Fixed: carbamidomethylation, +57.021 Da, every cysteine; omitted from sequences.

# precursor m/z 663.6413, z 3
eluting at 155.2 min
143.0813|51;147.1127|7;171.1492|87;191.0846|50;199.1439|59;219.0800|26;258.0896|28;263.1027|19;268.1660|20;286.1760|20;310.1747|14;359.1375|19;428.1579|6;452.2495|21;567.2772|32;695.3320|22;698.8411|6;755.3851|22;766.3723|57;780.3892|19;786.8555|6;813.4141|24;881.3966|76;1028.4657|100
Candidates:
1. VVSMPCTSVFDAQDAAYK [confident, 99%]
Modified residues: only the fixed ones | Formula: C86H133N21O29S2 | Calculated mass: 1987.9019 Da | Matched intensity: 90% | Cleavages seen: 11 of 17 | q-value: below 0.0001 | From protein: Transketolase (tktA, Q88D62) | Observed mass: 1987.902 Da | Residues whose order the peaks leave open: P5-V9
Peak assignments: 147.1127 [y1] | 310.1747 [y2] | 452.2495 [y4] | 567.2772 [y5] | 695.3320 [y6] | 766.3723 [y7] | 881.3966 [y8] | 1028.4657 [y9] | 786.8555 [y14^2] | 199.1439 [b2] | 286.1760 [b3] | 268.1660 [b3-H2O] | 171.1492 [a2] | 143.0813 [internal-AA] | 191.0846 [internal-SM-CO] | 219.0800 [internal-SM] | 258.0896 [internal-PC] | 263.1027 [internal-FD] | 359.1375 [internal-PCT]

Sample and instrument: This sample is of Pseudomonas putida KT2440 origin. Cells grown in M9 glucose + casamino acids to mid-log (OD580 ~1.0); whole-cell proteome trypsin digested; label-free LC-MS/MS on Agilent 1200 nanoLC with LTQ Orbitrap XL; MaxQuant/Perseus quantification. The sample: strain: PaW85 (KT2440 isogenic); material: whole cells; genotype: truA deletion; medium: M9 glucose + casamino acids; time: mid-log phase. Digestion was done with trypsin. MS used: LTQ Orbitrap XL.